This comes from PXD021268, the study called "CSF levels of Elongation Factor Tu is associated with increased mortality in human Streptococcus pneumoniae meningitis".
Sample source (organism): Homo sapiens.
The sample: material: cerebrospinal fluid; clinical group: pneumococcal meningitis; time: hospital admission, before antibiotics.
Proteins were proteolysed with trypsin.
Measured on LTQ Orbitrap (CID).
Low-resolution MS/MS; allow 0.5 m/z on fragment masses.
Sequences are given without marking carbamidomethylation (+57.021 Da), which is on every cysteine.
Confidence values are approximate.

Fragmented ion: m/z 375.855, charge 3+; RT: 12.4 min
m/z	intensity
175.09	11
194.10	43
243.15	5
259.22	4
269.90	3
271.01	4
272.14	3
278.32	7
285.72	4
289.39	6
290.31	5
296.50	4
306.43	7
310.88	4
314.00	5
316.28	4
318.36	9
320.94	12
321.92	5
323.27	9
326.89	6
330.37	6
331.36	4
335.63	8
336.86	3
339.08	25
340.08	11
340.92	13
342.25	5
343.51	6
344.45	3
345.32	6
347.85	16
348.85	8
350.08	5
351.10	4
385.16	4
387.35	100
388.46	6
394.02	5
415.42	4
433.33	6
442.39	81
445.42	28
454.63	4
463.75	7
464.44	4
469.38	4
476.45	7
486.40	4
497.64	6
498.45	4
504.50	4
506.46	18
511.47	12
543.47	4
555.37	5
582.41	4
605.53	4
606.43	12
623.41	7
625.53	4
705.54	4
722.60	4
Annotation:
mz,ion
175.09,y1
194.10,y3^2+
243.15,b2
320.94,b6^2+
387.35,y3
388.46,y3 13C
442.39,y8^2+
486.40,y4
506.46,y9^2+
Leading candidate: NQRPSGVPDR (confidence 98%)
PTMs: none
Intensity explained: 44%
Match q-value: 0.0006
Precursor neutral mass: 1124.543 Da
Residues the ladder does not order: R3-G6, P8-D9